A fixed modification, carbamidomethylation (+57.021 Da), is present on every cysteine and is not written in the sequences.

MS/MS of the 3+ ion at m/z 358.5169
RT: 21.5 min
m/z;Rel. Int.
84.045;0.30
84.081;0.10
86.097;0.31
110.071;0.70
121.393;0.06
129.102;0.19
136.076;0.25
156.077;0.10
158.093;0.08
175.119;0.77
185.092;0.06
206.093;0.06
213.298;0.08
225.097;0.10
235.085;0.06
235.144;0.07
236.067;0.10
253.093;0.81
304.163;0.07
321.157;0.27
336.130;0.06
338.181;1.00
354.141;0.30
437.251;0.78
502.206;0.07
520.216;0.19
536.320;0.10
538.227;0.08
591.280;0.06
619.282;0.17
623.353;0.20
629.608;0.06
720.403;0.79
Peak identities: 175.119 -> y1 +R; 338.181 -> y2 +Y; 437.251 -> y3 +V; 536.320 -> y4 +V; 623.353 -> y5 +S; 720.403 -> y6 +P; 354.141 -> b3 +TDH; 538.227 -> b5 +PS; 158.093 -> y1-NH3; 321.157 -> y2-NH3; 336.130 -> b3-H2O; 520.216 -> b5-H2O; 619.282 -> b6-H2O; 185.092 -> PS internal; 225.097 -> DH-CO internal; 253.093 -> DH internal; 110.071 -> imm H; 136.076 -> imm Y
Sequences that fit: {"TDHPSVVYR": 0.99}
Calculated monoisotopic mass: 1072.5302 Da; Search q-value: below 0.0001; Order taken from the database: T1-H3

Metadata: organism=Microbacterium sp. Proteins were cut into peptides with trypsin. The peptides were measured on Q Exactive HF.